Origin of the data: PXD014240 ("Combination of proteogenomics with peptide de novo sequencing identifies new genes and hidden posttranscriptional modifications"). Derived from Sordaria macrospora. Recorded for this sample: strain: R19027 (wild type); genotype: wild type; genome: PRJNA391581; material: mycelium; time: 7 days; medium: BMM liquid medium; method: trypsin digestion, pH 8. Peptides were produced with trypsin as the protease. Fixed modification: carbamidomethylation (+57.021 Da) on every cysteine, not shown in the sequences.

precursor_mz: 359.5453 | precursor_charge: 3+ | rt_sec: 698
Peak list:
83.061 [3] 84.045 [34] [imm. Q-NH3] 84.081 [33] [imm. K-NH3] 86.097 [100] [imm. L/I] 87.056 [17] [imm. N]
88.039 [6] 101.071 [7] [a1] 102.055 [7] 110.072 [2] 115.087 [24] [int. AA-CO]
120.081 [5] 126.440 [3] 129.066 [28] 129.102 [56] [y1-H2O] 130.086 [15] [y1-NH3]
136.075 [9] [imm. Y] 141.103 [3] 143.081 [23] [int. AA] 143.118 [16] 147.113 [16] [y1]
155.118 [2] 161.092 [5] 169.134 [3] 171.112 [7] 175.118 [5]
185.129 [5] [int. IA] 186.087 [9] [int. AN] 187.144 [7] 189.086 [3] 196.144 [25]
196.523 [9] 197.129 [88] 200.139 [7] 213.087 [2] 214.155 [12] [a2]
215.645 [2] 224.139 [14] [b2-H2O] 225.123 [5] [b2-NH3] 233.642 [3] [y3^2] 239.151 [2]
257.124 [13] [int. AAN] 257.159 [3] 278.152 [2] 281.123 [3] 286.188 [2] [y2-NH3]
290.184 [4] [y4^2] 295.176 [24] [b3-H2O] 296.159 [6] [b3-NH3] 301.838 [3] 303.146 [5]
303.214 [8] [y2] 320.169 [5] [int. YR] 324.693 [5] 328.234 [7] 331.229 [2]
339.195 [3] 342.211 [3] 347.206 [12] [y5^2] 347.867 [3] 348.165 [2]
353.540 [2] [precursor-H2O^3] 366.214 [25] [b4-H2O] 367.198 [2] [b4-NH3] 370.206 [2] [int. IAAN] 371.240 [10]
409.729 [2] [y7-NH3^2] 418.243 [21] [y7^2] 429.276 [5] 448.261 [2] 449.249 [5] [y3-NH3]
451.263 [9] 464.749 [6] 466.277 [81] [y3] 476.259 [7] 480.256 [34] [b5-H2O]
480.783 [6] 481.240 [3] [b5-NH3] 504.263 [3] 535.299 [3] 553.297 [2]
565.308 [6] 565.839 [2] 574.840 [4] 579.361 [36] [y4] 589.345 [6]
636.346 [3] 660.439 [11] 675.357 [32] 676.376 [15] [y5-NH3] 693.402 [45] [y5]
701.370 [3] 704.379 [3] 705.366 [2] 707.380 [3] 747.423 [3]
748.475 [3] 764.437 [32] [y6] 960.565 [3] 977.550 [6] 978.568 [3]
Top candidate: QIAANIYRK, near certain, 99%
Modifications: none; Elemental formula: C48H81N15O13; Precursor mass error: +0.2 ppm; Share of listed intensity explained: 64%; Cleavages seen: 7 of 8; From protein: Clathrin heavy chain (SMACR_05963, A0A8S8ZQY1); Protein's organism: Sordaria macrospora; Order not fixed by the main ion series: Q1-I2